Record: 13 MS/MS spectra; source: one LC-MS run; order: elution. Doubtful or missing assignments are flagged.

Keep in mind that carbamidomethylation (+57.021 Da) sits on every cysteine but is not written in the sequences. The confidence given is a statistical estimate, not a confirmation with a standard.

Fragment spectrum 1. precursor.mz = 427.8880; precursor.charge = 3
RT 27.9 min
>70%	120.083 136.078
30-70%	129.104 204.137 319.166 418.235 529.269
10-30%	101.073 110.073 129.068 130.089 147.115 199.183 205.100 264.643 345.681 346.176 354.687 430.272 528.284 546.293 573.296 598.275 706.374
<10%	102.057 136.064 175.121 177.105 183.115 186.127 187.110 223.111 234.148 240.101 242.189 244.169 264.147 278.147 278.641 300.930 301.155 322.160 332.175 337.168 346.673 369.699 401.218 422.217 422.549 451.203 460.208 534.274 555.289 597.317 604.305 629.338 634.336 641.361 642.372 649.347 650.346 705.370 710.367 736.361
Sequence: LKEDSYQVDGK - confident
Molecular formula: C55H88N14O21
From protein: Aldose 1-epimerase family protein (RAK27_17895, A0AAW9KA81)
Precursor neutral mass: 1280.642 Da
Ions assigned:
Q immonium	101.073
E immonium	102.057
y1-18	129.104
y1-17	130.089
Y immonium	136.078
y1	147.115
y2-18	186.127
y2-17	187.110
y2	204.137
b2	242.189
y5-18^2+	264.643
b5-18^2+	278.147
b5-17^2+	278.641
y3-18	301.155
y3	319.166
y6-18^2+	346.176
y6-17^2+	346.673
y4	418.235
int. KEDS	460.208
y5-18	528.284
y5-17	529.269
y5	546.293
b5-18	555.289
b5	573.296
b6	736.361

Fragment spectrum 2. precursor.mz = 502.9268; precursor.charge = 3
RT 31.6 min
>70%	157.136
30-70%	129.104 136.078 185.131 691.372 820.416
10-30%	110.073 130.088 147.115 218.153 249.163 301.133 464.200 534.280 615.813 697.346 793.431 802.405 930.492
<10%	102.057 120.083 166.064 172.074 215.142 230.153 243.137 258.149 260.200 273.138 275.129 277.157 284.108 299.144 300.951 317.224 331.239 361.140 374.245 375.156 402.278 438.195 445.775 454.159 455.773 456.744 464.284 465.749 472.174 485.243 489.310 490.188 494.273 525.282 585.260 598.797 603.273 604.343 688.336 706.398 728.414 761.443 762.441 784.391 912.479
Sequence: IYYHHSGFQGGLK - confident
Molecular formula: C71H99N19O18
Precursor neutral mass: 1505.759 Da
Ions assigned:
H immonium	110.073
F immonium	120.083
y1-18	129.104
y1-17	130.088
Y immonium	136.078
y1	147.115
a2	249.163
y2	260.200
b2	277.157
y3	317.224
y4	374.245
int. YHH	438.195
y9-18^2+	456.744
int. YYH	464.200
y9^2+	465.749
y10^2+	534.280
y11^2+	615.813
y12-18^2+	688.336
y12^2+	697.346
y7	706.398
y8	793.431
y9-18	912.479
y9	930.492

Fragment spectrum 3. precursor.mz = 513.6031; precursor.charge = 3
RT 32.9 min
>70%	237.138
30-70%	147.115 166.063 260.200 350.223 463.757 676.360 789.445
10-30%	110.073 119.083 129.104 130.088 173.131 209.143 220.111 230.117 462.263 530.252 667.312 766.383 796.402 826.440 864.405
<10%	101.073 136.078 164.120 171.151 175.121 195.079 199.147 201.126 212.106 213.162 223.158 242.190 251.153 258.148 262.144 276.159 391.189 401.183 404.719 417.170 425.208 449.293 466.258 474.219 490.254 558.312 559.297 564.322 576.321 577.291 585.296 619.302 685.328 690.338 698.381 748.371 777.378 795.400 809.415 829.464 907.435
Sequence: KVFNSVSSAEVDEK - fairly confident
Molecular formula: C66H107N17O25
From protein: Rrf2 family transcriptional regulator (RAK27_05915, A0AAW9K484)
Precursor neutral mass: 1537.787 Da
Ions assigned:
y1-18	129.104
y1-17	130.088
y1	147.115
y2-18	258.148
y2	276.159
y3	391.189
y4	490.254
b5-18	558.312
b5-17	559.297
b5	576.321
y5	619.302
y6	690.338
y7	777.378
y8	864.405
Likely also present: VHIVDSDIK, charge 2, m/z 513.29; its peaks: b2 237.138, y2 260.200, b3 350.223, b4 449.293, y4 462.263, b5 564.322, y5 577.291, y6 676.360, b7 766.383, y7 789.445

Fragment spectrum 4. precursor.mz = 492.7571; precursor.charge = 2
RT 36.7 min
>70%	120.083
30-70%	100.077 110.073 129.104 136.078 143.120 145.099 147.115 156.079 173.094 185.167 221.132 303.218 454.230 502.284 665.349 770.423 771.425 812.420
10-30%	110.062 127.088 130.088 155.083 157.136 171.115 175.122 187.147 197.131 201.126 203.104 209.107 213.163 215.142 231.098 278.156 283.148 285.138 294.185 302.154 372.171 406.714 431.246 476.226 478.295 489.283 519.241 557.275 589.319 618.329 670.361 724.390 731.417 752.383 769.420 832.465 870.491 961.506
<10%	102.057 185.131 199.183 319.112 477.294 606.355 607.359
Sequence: ATFYAHFK - confident
Molecular formula: C49H65N11O11
Precursor neutral mass: 983.500 Da
Ions assigned:
H immonium	110.073
F immonium	120.083
y1-18	129.104
y1-17	130.088
Y immonium	136.078
a2	145.099
y1	147.115
b2-18	155.083
b2	173.094
y2	294.185
b3-18	302.154
int. YAH	372.171
y6^2+	406.714
y3	431.246
y4	502.284
int. FYAH	519.241
y5	665.349
y6	812.420

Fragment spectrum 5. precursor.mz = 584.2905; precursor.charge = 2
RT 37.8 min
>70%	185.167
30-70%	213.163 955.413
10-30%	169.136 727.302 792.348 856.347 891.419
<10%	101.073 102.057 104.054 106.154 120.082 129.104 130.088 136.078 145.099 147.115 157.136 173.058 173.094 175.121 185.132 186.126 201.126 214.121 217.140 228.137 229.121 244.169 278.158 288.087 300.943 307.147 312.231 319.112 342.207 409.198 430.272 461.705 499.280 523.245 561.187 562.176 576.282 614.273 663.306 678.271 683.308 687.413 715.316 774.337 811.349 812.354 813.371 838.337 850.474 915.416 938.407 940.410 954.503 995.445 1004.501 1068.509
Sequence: VIVEGM[+15.9949]NMMK - confident
Molecular formula: C48H86N12O15S3
From protein: Large ribosomal subunit protein uL24 (rplX, A0AAW9K5I3)
Precursor neutral mass: 1166.566 Da
Ions assigned:
E immonium	102.057
M immonium	104.054
y1-18	129.104
y1-17	130.088
y1	147.115
a2	185.167
int. VE-28	201.126
b2	213.163
int. VE	229.121
y2	278.158
b3	312.231
int. GM[+15.9949]N	319.112
int. IVE	342.207
y3	409.198
y4	523.245
y6-64	663.306
y6	727.302
y7-64	792.348
y7-18	838.337
y7	856.347
y8-64	891.419
y8	955.413
y9-64	1004.501
y9	1068.509

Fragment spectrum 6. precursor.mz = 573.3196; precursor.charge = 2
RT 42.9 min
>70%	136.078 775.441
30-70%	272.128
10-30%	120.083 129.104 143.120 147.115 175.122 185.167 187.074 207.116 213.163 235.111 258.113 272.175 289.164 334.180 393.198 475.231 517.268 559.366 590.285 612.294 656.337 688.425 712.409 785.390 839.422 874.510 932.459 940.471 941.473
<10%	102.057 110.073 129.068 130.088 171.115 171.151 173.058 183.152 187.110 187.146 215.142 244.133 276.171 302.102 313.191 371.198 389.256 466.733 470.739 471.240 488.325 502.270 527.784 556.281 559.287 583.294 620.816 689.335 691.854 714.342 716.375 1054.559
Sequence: GDVVSEAVLTR - confident
Molecular formula: C48H84N14O18
Precursor neutral mass: 1144.625 Da
Ions assigned:
E immonium	102.057
b2	173.058
y1	175.122
a3	244.133
b3	272.128
y2	276.171
b4	371.198
y3	389.256
y4	488.325
y5	559.366
y7	775.441
y8	874.510
Likely also present: GLYAAGELTGGLHGENR, charge 3, m/z 572.30; its peaks: b2 171.115, y2 289.164, b3 334.180, y4 475.231, y5 612.294, y8 839.422, y9 940.471

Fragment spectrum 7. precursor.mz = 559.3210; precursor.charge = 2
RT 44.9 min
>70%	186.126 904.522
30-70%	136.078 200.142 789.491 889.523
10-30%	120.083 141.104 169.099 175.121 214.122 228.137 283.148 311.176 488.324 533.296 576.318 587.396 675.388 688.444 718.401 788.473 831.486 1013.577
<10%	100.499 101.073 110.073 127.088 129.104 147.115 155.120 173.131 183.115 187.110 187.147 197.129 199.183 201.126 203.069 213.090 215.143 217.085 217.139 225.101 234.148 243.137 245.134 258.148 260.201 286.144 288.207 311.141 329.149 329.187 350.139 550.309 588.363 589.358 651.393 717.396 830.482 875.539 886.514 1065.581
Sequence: NVDTTVSILR - confident
Molecular formula: C47H84N14O17
From protein: PhoH-like protein (RAK27_04865, A0AAW9JN08)
Precursor neutral mass: 1116.627 Da
Ions assigned:
int. VS-18	169.099
int. TV-28	173.131
y1	175.121
int. TV-18	183.115
a2	186.126
int. VS	187.110
int. TV	201.126
b2	214.122
int. DT	217.085
y2	288.207
b3-18	311.141
b3	329.149
y4	488.324
y5	587.396
y6	688.444
y7	789.491
y8-18	886.514
y8	904.522
Likely also present: NITIVSNLSR, charge 2, m/z 558.83; its peaks: b2 228.137, b3 329.187, y5 576.318, y6 675.388, y7 788.473, y8 889.523

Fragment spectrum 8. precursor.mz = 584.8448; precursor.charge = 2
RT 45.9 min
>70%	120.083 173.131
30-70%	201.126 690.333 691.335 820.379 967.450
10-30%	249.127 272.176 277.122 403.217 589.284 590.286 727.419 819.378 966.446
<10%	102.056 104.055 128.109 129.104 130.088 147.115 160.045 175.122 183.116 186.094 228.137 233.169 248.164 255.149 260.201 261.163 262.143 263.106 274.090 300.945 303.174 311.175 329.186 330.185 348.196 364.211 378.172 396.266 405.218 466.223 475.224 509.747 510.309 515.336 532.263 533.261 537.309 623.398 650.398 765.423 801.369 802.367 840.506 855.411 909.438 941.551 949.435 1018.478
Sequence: LNTLPDVIQR - fairly confident
Molecular formula: C51H89N15O16
From protein: GTPase Der (der, A0AAW9K6Y2)
Precursor neutral mass: 1167.675 Da
Ions assigned:
y1	175.122
b2	228.137
b3-18	311.175
b3	329.186
y6^2+	364.211
y4	515.336
y6	727.419
y7	840.506
y8	941.551
Likely also present: SLFETGEMPR, charge 2, m/z 583.79; its peaks: b2 201.126, y2 272.176, b3 348.196, y3 403.217, y4 532.263, y5 589.284, y6 690.333, y7 819.378, y8 966.446

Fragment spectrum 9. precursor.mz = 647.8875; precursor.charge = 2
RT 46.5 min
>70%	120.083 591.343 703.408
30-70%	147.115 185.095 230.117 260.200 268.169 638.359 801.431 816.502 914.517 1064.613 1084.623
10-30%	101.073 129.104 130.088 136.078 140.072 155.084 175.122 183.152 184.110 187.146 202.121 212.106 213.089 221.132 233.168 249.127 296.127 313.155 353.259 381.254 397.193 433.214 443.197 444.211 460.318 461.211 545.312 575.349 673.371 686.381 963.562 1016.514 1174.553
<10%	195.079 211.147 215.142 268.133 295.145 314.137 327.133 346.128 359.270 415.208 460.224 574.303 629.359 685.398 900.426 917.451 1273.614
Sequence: LPGIIQQQIER - confident
Molecular formula: C57H99N17O17
From protein: Transcriptional regulator (RAK27_00985, A0AAW9JUS6)
Precursor neutral mass: 1293.760 Da
Ions assigned:
Q immonium	101.073
y1	175.122
a2	183.152
b2	211.147
b3	268.169
a4	353.259
b4	381.254
y4	545.312
y10^2+	591.343
y5	673.371
y6	801.431
y7	914.517
y9	1084.623
Likely also present: QTTFIQDTVIK, charge 2, m/z 647.36; its peaks: y1 147.115, b2 230.117, y2 260.200, y3 359.270, y4 460.318, y5 575.349, y6 703.408, y8 963.562, y9 1064.613

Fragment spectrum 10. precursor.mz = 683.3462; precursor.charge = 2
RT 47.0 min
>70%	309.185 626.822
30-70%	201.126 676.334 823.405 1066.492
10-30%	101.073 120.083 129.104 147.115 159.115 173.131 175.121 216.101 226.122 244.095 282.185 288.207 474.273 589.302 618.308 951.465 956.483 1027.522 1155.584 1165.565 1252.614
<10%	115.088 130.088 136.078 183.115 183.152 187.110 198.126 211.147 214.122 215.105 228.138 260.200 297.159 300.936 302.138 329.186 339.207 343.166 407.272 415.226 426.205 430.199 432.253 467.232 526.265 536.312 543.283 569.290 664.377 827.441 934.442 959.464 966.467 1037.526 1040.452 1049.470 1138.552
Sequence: LSVDQFSDGEIR - confident
Molecular formula: C58H92N16O22
Precursor neutral mass: 1364.678 Da
Ions assigned:
Q immonium	101.073
F immonium	120.083
int. SV-28	159.115
a2	173.131
y1	175.121
b2-18	183.115
int. SV	187.110
b2	201.126
int. VD	215.105
int. DQ-28	216.101
int. DQ	244.095
b3-18	282.185
y2	288.207
int. SVD	302.138
int. VDQ	343.166
b4	415.226
int. SVDQ	430.199
y8-18^2+	467.232
y4	474.273
b5	543.283
y5	589.302
y6	676.334
y7	823.405
y8-17	934.442
y8	951.465
y9-17	1049.470
y9	1066.492
y10	1165.565
Likely also present: IPQAEYQEFIK, charge 2, m/z 683.37; its peaks: y1 147.115, b2 211.147, y2 260.200, b3 339.207, y3 407.272, y4 536.312, y5 664.377, y6 827.441, y7 956.483, b8 959.464, y8 1027.522, y9 1155.584

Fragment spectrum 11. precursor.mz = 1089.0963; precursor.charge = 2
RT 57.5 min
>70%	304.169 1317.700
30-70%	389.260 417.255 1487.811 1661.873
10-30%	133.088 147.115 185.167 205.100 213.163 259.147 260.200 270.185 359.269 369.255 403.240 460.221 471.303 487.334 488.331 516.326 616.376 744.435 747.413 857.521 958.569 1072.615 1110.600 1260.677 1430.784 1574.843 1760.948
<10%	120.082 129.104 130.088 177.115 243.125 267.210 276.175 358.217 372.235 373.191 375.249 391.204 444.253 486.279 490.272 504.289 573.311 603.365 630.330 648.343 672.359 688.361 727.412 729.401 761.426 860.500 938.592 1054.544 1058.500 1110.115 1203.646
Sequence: FGVIVSSGIGGMNTIQEQVIK - confident
Molecular formula: C96H161N25O30S
Precursor neutral mass: 2176.178 Da
Ions assigned:
F immonium	120.082
y1-18	129.104
y1-17	130.088
y1	147.115
int. VI-28	185.167
b2	205.100
int. VI	213.163
y2	260.200
int. GVI	270.185
a3	276.175
b3	304.169
y3	359.269
int. GVIV	369.255
a4	389.260
b4	417.255
y4	487.334
a5	488.331
b5	516.326
y5	616.376
y6-17	727.412
b8-18	729.401
y6	744.435
b8	747.413
y7	857.521
b9	860.500
y8	958.569
y9	1072.615
y10	1203.646
y11	1260.677
y12	1317.700
y13	1430.784
y14	1487.811
y15	1574.843
y16	1661.873
y17	1760.948

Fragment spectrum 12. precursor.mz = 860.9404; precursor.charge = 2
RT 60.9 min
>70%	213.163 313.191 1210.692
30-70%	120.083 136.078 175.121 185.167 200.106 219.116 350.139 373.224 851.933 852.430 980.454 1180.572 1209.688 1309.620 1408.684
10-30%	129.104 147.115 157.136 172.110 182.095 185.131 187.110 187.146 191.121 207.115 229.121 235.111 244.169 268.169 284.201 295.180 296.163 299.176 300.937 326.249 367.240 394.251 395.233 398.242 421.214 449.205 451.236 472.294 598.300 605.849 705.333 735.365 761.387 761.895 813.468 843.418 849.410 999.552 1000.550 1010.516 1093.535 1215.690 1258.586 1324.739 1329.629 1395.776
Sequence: QAIVESLMNHFFER - confident
Molecular formula: C77H117N21O22S
From protein: DNA mismatch repair protein MutS (mutS, A0AAW9K4J7)
Precursor neutral mass: 1719.866 Da
Ions assigned:
F immonium	120.083
a2	172.110
y1	175.121
b2-18	182.095
b2	200.106
int. AIV	284.201
b3-18	295.180
b3-17	296.163
b3	313.191
b4-18	394.251
b4-17	395.233
y3	451.236
y4	598.300
y5	735.365
y12^2+	761.387
y12^2+ isotope	761.895
y6	849.410
p-18^2+	851.933
p-17^2+	852.430
y7	980.454
y8	1093.535
y9	1180.572
y10	1309.620
y11	1408.684
Likely also present: VIIANPLWNLNVPTR, charge 2, m/z 860.51; its peaks: b2 213.163, b3 326.249, y3 373.224, y4 472.294, y7 813.468, y8 999.552, y10 1209.688

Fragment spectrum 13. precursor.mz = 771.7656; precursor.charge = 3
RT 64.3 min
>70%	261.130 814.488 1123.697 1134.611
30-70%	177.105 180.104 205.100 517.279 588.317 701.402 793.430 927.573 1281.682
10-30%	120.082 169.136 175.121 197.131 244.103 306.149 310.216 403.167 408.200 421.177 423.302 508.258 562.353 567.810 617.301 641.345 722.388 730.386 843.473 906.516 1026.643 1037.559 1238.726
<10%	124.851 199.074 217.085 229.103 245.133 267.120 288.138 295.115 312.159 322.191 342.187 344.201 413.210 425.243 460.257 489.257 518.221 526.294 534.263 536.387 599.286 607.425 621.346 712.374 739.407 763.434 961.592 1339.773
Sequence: AVAAGIPGVVVDGMDPLAVYAVTK - tentative; or FTLDDGLNKAVNKVFIDLYK - doubtful
The evidence is split between these peptides.
Precursor neutral mass: 2312.275 Da
Ions assigned (first sequence): no assignments

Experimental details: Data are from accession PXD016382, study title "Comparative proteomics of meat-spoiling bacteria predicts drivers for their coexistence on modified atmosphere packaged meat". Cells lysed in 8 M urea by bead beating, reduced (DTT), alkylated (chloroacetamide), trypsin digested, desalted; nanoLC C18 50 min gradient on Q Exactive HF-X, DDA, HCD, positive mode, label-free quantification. Sample details: material: bacterial cells; medium: meat simulation medium; time: exponential growth phase. Proteins were digested with trypsin. Fragmentation: HCD; instrument: Q Exactive HF-X.